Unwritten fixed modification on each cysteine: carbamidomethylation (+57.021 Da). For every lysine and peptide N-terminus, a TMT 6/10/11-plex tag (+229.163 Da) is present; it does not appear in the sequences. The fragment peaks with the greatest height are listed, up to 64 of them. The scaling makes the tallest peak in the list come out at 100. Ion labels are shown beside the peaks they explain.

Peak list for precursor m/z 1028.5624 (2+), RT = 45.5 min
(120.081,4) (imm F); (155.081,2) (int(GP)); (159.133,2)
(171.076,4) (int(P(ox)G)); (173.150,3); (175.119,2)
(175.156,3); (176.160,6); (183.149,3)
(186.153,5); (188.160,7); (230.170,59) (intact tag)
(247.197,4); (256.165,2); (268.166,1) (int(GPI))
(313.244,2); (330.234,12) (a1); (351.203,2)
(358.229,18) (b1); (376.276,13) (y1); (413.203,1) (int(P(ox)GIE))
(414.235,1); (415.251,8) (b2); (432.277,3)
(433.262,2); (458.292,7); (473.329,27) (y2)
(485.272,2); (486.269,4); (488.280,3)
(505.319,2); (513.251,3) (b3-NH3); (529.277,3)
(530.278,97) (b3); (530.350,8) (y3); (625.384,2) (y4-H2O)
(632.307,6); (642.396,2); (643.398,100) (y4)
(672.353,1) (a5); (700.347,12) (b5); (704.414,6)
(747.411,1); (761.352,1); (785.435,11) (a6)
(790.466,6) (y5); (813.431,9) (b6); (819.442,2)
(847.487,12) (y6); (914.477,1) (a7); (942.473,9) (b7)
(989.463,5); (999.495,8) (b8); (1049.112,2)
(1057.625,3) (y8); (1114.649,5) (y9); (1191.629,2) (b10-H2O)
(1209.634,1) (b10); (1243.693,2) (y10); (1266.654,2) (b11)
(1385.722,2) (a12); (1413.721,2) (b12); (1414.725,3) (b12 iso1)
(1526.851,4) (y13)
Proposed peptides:
  QGDP(ox)GIEGPIGFP(ox)GPK [medium]
Precursor neutral mass: 2055.110 Da

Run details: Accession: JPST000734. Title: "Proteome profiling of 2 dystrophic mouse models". Sample organism: Mus musculus. Sample conditions: strain: C57BL/6 background; material: tibialis anterior muscle; health: mixed: healthy and Duchenne muscular dystrophy models; time: 80 weeks of age; multiplexed genotypes: wild type, mdx, mdx52 (3 mice each); fraction: IEF fraction 36. Proteolysis was carried out with trypsin. These are HCD spectra acquired on Q Exactive.